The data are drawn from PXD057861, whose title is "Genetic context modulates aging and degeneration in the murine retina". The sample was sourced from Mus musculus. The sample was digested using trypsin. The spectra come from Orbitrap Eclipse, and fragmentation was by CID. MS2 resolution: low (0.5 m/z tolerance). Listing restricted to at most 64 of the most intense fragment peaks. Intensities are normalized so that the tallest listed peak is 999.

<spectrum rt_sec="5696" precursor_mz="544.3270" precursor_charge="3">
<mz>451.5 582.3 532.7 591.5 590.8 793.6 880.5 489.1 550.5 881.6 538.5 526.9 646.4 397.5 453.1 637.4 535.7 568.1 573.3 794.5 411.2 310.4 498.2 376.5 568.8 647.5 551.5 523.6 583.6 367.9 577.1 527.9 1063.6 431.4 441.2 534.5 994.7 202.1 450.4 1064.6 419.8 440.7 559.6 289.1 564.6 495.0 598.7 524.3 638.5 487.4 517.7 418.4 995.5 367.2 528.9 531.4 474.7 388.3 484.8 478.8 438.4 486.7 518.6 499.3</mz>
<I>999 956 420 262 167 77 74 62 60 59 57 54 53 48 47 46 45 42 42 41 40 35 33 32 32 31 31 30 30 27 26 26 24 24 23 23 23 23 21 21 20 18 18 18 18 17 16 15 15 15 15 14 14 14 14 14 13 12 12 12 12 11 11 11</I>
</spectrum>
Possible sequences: {"(tmtpro)-LIDFSNSVK(tmtpro)": "confident, 99%"}
Calculated mass: 1629.9587 Da
Precursor error: +0.3 ppm
Backbone bonds with an ion: 6 of 8
Source protein: Plastin-3 (Pls3, B1AX58)
Position in protein: 298-306
Order taken from the database: L1-D3
Ion assignments: 451.5 y1, 550.5 y2, 637.4 y3, 376.5 y4(2+), 419.8 y5(2+), 646.4 b3, 793.6 b4, 880.5 b5, 994.7 b6, 590.8 b8(2+), 1063.6 b7-H2O, 532.7 b7-H2O(2+), 582.3 b8-H2O(2+), 638.5 y3+i, 794.5 b4+i, 995.5 b6+i